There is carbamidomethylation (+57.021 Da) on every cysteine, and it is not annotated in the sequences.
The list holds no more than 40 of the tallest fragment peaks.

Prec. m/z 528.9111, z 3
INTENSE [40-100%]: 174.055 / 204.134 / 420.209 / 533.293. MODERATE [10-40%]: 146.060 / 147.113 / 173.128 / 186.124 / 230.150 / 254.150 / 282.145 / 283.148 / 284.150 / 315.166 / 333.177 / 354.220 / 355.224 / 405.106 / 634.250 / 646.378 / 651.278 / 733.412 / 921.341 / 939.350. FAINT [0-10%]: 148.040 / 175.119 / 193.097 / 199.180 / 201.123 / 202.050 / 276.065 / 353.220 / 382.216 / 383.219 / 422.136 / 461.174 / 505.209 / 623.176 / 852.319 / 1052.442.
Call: TKCDEW(diox)SIISEGK 90%
Modifications: dioxidation on W6; Calculated monoisotopic mass: 1583.7137 Da; Error: -1.4 ppm; Bonds covered: 10 of 12; Precursor neutral mass: 1583.711 Da; Residues whose order the peaks leave open: T1-K2, C3-D4
Marked peaks: 147.113 y1 +K; 204.134 y2 +G; 333.177 y3 +E; 420.209 y4 +S; 533.293 y5 +I; 646.378 y6 +I; 733.412 y7 +S; 230.150 b2 +TK; 505.209 b4 +CD; 634.250 b5 +E; 852.319 b6 +W(diox); 939.350 b7 +S; 1052.442 b8 +I; 186.124 y2-H2O; 315.166 y3-H2O; 921.341 b7-H2O; 461.174 b7-H2O++; 173.128 internal SI-CO; 201.123 internal SI; 276.065 internal CD; 405.106 internal CDE; 623.176 internal CDEW(diox)

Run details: The sample comes from Mus musculus. Cleaved with trypsin. Tandem mass spectra were obtained on Q Exactive HF by means of HCD fragmentation.